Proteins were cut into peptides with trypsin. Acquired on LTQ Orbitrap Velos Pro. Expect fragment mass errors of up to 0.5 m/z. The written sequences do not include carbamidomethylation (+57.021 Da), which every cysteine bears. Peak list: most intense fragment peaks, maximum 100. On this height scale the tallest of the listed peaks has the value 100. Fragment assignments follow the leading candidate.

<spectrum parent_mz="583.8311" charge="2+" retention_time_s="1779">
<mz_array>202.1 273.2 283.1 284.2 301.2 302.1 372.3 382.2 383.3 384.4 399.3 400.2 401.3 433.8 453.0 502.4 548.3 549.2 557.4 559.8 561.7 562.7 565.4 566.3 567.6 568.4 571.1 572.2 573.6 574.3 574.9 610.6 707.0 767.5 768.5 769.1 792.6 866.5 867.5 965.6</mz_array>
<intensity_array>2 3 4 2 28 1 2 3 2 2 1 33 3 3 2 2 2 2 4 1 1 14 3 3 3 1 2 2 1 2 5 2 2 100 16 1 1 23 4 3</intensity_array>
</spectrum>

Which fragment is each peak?
557.4 -> y(5), 767.5 -> y(7), 866.5 -> y(8), 433.8 -> y(8)++, 965.6 -> y(9), 202.1 -> b(2), 301.2 -> b(3), 400.2 -> b(4), 283.1 -> b(3)-H2O, 382.2 -> b(4)-H2O, 273.2 -> a(3), 574.9 -> precursor-H2O++, 401.3 -> b(4) isotope, 768.5 -> y(7) isotope, 867.5 -> y(8) isotope

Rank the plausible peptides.
NSVVPLPDAVR
Estimated confidence: confident